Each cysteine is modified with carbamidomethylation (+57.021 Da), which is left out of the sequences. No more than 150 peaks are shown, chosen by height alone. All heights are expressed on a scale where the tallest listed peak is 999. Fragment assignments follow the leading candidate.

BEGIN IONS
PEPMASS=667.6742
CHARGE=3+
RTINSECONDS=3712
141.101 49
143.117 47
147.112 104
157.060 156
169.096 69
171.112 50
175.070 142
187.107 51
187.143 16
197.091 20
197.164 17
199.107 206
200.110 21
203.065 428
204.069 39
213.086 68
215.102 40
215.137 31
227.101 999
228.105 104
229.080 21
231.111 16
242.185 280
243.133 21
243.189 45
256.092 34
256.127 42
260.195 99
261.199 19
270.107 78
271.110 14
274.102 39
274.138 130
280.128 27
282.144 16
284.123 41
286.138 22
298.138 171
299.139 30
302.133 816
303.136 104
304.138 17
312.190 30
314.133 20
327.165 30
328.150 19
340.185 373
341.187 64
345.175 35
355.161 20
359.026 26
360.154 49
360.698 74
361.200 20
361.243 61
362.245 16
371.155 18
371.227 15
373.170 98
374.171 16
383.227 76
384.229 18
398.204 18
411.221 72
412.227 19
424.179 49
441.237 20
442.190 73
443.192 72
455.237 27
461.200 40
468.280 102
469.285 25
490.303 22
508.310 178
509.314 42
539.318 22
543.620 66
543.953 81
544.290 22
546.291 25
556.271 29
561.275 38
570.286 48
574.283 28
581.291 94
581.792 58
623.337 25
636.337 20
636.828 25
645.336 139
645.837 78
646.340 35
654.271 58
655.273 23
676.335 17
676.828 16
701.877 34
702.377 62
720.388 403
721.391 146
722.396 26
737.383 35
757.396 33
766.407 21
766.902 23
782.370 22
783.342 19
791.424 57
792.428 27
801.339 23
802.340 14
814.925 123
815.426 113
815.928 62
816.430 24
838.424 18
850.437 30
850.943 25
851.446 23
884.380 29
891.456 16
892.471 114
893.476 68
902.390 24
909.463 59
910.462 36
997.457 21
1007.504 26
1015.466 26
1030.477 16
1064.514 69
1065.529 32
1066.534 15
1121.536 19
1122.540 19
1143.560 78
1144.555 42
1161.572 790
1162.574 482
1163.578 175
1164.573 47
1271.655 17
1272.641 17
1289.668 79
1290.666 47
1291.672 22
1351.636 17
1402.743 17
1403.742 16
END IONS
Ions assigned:
| m/z | ion |
|---|---|
| 141.101 | internal-AP-CO |
| 143.117 | internal-VA-CO |
| 147.112 | y1 |
| 169.096 | internal-AP |
| 171.112 | internal-VA |
| 175.070 | a2 |
| 187.107 | internal-DV-CO |
| 187.143 | internal-TL-CO |
| 199.107 | internal-PE-CO |
| 200.110 | internal-PE-CO M+1 |
| 203.065 | b2 |
| 204.069 | b2 M+1 |
| 213.086 | internal-PD |
| 215.102 | internal-DV |
| 215.137 | internal-TL |
| 227.101 | internal-PE |
| 228.105 | internal-PE M+1 |
| 242.185 | y2-H2O |
| 243.133 | internal-EI |
| 243.189 | y2-H2O M+1 |
| 256.092 | internal-GDT-H2O |
| 260.195 | y2 |
| 261.199 | y2 M+1 |
| 270.107 | internal-PGD |
| 271.110 | internal-PGD M+1 |
| 274.102 | internal-GDT |
| 274.138 | a3 |
| 280.128 | internal-APE-H2O |
| 284.123 | b3-H2O |
| 286.138 | internal-DVA |
| 298.138 | internal-APE |
| 299.139 | internal-APE M+1 |
| 302.133 | b3 |
| 303.136 | b3 M+1 |
| 304.138 | b3 M+2 |
| 340.185 | internal-PEI |
| 341.187 | internal-PEI M+1 |
| 345.175 | a4 |
| 355.161 | b4-H2O |
| 360.154 | internal-PDF |
| 360.698 | y6++ |
| 361.200 | y6++ M+1 |
| 361.243 | y3 |
| 362.245 | y3 M+1 |
| 371.155 | internal-PGDT |
| 371.227 | internal-EIK |
| 373.170 | b4 |
| 374.171 | b4 M+1 |
| 398.204 | internal-KPGD |
| 411.221 | internal-APEI |
| 412.227 | internal-APEI M+1 |
| 442.190 | internal-PGDTA |
| 461.200 | internal-PDFT |
| 468.280 | internal-PEIK |
| 469.285 | internal-PEIK M+1 |
| 490.303 | y4-H2O |
| 508.310 | y4 |
| 509.314 | y4 M+1 |
| 574.283 | internal-PDFTL |
| 581.291 | y11++ |
| 581.792 | y11++ M+1 |
| 623.337 | y5 |
| 636.337 | y12-H2O++ |
| 636.828 | y12-NH3++ |
| 645.336 | y12++ |
| 645.837 | y12++ M+1 |
| 646.340 | y12++ M+2 |
| 701.877 | y13++ |
| 702.377 | y6-H2O |
| 720.388 | y6 |
| 721.391 | y6 M+1 |
| 722.396 | y6 M+2 |
| 757.396 | y14-H2O++ |
| 766.407 | y14++ |
| 766.902 | y14++ M+1 |
| 791.424 | y7 |
| 792.428 | y7 M+1 |
| 814.925 | y15++ |
| 815.426 | y15++ M+1 |
| 815.928 | y15++ M+2 |
| 816.430 | y15++ M+3 |
| 850.437 | y16++ |
| 850.943 | y16++ M+1 |
| 851.446 | y16++ M+2 |
| 892.471 | y8 |
| 893.476 | y8 M+1 |
| 1007.504 | y9 |
| 1064.514 | y10 |
| 1143.560 | y11-H2O |
| 1144.555 | y11-H2O M+1 |
| 1161.572 | y11 |
| 1162.574 | y11 M+1 |
| 1163.578 | y11 M+2 |
| 1164.573 | y11 M+3 |
| 1271.655 | y12-H2O |
| 1272.641 | y12-NH3 |
| 1289.668 | y12 |
| 1290.666 | y12 M+1 |
| 1291.672 | y12 M+2 |
| 1402.743 | y13 |
| 1403.742 | y13 M+1 |
Ranked matches:
- SDVAPEIKPGDTAPDFTLK [firm, 99%]
Explained intensity: 86%
Bond coverage: 17 of 18
Protein match: Peroxiredoxin (bcp2, A0A0K2GIB3)
Organism: Nitrospira moscoviensis
Measured neutral mass: 2000.001 Da
Stretches of unproven order: S1-D2

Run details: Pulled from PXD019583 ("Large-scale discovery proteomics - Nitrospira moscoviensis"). Sample species: Nitrospira moscoviensis. Sample details: run type: fraction series; strain: M-1; genome: NZ_CP011801.1; material: cells; medium: NOB mineral salts medium with nitrite; setting: membrane bioreactor, steady state; extract: soluble protein fraction, high pH reversed-phase fractionated; fraction: high pH fraction 4. The proteins had been digested by trypsin. Instrument for these spectra: Q Exactive.